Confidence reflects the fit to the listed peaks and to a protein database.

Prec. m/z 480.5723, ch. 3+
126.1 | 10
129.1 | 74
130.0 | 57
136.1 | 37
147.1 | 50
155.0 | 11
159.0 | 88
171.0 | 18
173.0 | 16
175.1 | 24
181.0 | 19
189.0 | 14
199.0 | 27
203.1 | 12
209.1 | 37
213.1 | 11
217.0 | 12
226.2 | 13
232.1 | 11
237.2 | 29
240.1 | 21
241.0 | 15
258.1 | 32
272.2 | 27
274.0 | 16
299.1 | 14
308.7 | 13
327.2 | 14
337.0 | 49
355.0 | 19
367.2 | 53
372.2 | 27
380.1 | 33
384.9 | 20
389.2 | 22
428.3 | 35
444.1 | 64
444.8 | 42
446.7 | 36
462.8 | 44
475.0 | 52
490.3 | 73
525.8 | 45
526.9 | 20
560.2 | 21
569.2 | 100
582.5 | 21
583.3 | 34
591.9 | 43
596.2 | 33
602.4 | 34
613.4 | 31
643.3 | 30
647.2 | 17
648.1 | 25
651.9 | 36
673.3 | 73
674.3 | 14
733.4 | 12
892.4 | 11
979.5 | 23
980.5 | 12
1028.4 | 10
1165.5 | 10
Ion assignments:
147.1,y1 +K
602.4,y10++
651.9,y11++ +V
237.2,b2 +HV
389.2,b7++
892.4,b8 +D
446.7,b8++
979.5,b9 +S
490.3,b9++
1165.5,b10 +W
583.3,b10++
647.2,b11++ +Q
129.1,y1-H2O
209.1,a2
475.0,parent-H2O+++
159.0,Imm-W
980.5,b9 isotope
Best hit: HVERPASDSWQK (confident)
Formula: C62H94N20O20
Error: -0.2 ppm
Matched intensity: 33%
Cleavages seen: 7 of 11
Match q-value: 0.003
Neutral mass: 1438.695 Da

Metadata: The biological material was derived from Homo sapiens. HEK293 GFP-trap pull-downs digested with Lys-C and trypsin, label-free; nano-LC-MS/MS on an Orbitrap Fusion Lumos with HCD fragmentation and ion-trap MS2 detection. The digest was prepared with trypsin. MS used: Orbitrap Fusion Lumos. Fragment masses are of low resolution, good to about 0.5 m/z.